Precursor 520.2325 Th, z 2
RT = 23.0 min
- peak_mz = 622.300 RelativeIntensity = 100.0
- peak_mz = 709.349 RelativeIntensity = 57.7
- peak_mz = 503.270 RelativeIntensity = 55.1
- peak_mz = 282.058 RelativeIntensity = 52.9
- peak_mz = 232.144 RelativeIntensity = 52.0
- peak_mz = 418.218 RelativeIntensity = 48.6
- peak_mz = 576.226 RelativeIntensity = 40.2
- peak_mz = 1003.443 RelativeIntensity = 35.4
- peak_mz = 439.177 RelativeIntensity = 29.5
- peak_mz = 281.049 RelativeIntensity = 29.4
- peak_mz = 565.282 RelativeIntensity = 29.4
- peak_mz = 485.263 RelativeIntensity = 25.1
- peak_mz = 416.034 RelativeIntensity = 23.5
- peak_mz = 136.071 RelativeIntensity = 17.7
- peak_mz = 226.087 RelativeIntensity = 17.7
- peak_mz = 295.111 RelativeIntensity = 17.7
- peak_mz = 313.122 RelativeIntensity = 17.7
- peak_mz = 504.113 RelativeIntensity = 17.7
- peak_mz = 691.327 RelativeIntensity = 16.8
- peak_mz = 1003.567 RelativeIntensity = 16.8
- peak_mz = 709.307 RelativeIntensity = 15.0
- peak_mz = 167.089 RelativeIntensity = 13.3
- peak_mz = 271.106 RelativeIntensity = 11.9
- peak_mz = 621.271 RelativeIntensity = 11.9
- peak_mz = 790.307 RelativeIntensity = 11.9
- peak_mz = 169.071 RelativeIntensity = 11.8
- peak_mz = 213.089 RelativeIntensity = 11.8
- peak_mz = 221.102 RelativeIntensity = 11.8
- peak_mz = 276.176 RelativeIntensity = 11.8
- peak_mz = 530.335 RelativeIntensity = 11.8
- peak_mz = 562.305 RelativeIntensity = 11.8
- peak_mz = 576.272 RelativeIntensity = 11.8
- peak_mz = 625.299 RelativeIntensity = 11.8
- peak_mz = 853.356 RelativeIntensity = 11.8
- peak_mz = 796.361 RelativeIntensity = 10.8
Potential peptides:
  EGGSSGFWGR (99%)
Modifications: none
Molecular formula: C45H62N14O15
Monoisotopic mass: 1038.4519 Da
Explained intensity: 37%
Bond coverage: 6 of 9
Protein match: Dyp-type peroxidase family protein (T265_07809, A0A075AAE2)
Protein positions: 261-270
Taxon: Opisthorchis viverrini
Neutral mass: 1038.450 Da
Order taken from the database: E1-G3, G9-R10
Assigned peaks: 232.14 is y2, 418.22 is y3, 565.28 is y4, 622.30 is y5, 691.33 is y6-H2O, 709.35 is y6, 790.31 is b8-H2O, 796.36 is y7

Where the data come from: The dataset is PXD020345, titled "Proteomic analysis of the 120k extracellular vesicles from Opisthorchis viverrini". Source organism: Opisthorchis viverrini. The study characterises the proteome of purified 120k extracellular vesicles secreted by adult Opisthorchis viverrini liver flukes. The vesicles were split by sequential extraction into surface peptides released by trypsin shaving, intravesicular cargo proteins and membrane proteins. Cargo and membrane proteins were each run on a gel and cut into five slices. The sample: material: 120k extracellular vesicles from adult worm excretory/secretory products; medium: RPMI 1640 with 1% glucose; extract: surface peptides (trypsin shaving). Enzymatic digestion was performed using trypsin. The data come from TripleTOF 6600.